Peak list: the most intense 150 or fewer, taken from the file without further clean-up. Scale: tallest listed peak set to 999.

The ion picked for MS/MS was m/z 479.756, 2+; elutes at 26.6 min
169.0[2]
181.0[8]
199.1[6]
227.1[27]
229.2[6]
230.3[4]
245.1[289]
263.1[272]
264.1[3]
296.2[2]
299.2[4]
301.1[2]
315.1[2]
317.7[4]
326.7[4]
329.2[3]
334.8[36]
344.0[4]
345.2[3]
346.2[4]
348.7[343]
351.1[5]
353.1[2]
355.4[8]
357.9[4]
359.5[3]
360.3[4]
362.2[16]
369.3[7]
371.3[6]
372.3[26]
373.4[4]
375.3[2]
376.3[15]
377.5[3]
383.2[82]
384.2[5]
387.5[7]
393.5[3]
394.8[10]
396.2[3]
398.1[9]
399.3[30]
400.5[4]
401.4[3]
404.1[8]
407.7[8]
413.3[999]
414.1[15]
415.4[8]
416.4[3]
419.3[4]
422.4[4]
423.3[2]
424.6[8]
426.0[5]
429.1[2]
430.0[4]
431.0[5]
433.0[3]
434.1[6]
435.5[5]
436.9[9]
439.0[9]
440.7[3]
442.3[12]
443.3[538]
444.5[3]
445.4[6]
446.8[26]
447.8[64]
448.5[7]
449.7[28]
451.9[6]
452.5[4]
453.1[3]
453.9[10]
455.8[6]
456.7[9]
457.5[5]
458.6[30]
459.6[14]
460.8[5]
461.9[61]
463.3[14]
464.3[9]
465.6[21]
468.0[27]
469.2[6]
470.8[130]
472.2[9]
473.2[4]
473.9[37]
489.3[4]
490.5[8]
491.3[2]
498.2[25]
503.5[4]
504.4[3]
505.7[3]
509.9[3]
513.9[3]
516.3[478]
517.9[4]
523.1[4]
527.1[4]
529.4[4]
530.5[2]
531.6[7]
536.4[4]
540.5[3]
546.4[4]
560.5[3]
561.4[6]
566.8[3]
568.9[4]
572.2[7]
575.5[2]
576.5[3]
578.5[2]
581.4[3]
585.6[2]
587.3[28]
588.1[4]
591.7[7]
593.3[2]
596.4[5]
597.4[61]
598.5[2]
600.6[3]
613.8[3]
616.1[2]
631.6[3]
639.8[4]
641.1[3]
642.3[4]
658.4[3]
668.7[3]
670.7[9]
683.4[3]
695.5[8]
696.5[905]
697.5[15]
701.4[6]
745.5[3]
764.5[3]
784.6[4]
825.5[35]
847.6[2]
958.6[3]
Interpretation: (tmt)-AAAPGVED, confident, 99%
Cleavages seen: 5 of 7; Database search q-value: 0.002; From protein: Ribonucleoside-diphosphate reductase subunit M2 (RRM2, P31350); Residues: 62-69; Species: Homo sapiens; Neutral mass: 957.497 Da
Peak labels:
263.1 y2
516.3 y5
587.3 y6
372.3 b2
443.3 b3
597.4 b5
696.5 b6
825.5 b7
245.1 y2-H2O
498.2 y5-H2O
470.8 precursor-H2O^2+
373.4 b2 13C
444.5 b3 13C
588.1 y6 13C
598.5 b5 13C
697.5 b6 13C

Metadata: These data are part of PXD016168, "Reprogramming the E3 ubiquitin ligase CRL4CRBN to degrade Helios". The analysed material came from Homo sapiens. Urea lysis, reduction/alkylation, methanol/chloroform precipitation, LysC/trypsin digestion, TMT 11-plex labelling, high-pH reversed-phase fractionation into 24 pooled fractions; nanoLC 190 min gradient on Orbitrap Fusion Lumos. Sample conditions: run type: fraction series; strain: Jurkat; material: cells; health: T-cell acute lymphoblastic leukemia cell line; time: 4 hours; tmt channels: vehicle (DMSO) x3, ALV1 1 µM, ALV2 1 µM; fraction: 20. The peptides result from digestion with trypsin. Fragment spectra were generated by CID and measured on Orbitrap Fusion Lumos. Low-resolution MS/MS; allow 0.5 m/z on fragment masses.